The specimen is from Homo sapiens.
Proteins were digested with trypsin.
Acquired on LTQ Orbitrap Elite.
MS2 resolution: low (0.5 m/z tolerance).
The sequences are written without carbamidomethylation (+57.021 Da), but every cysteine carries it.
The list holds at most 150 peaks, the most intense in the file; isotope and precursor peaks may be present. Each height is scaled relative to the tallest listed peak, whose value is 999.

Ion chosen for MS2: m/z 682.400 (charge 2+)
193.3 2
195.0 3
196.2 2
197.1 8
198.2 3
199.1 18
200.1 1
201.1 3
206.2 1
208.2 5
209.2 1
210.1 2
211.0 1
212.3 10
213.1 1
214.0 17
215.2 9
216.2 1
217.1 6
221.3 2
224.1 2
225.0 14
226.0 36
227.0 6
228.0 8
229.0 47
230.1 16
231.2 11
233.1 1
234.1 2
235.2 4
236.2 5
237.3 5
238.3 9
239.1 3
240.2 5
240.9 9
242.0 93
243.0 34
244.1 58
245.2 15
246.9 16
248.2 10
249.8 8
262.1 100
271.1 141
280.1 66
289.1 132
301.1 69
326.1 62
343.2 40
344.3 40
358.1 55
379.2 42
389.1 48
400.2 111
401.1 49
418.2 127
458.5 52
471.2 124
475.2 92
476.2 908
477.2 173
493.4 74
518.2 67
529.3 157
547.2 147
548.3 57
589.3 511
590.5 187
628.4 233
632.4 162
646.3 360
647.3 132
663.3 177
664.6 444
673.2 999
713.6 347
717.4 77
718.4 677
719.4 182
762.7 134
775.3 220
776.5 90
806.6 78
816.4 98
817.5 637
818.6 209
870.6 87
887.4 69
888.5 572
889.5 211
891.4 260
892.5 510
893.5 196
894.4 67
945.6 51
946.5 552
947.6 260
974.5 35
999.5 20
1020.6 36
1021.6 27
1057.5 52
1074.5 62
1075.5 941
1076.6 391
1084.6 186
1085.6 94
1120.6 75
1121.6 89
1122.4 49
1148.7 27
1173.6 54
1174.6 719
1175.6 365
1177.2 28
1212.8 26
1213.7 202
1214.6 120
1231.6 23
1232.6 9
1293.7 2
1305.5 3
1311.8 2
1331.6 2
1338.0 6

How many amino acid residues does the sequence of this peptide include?
A total of 12 residues.

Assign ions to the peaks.
280.1  y2
379.2  y3
476.2  y4
589.3  y5
718.4  y6
817.5  y7
946.5  y8
1075.5  y9
1174.6  y10
289.1  b3
418.2  b4
547.2  b5
646.3  b6
775.3  b7
888.5  b8
1084.6  b10
1213.7  b11
262.1  y2-H2O
1057.5  y9-H2O
271.1  b3-H2O
400.2  b4-H2O
529.3  b5-H2O
628.4  b6-H2O
870.6  b8-H2O
673.2  p-H2O(2+)
477.2  y4 isotope
548.3  b5 isotope
590.5  y5 isotope
647.3  b6 isotope
719.4  y6 isotope
776.5  b7 isotope
818.6  y7 isotope
889.5  b8 isotope
947.6  y8 isotope
1076.6  y9 isotope
1085.6  b10 isotope
1175.6  y10 isotope
1214.6  b11 isotope

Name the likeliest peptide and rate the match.
GK(+4)VEEVELPVEK(+4)
Reliability: high, 99%
Alternative assignments: -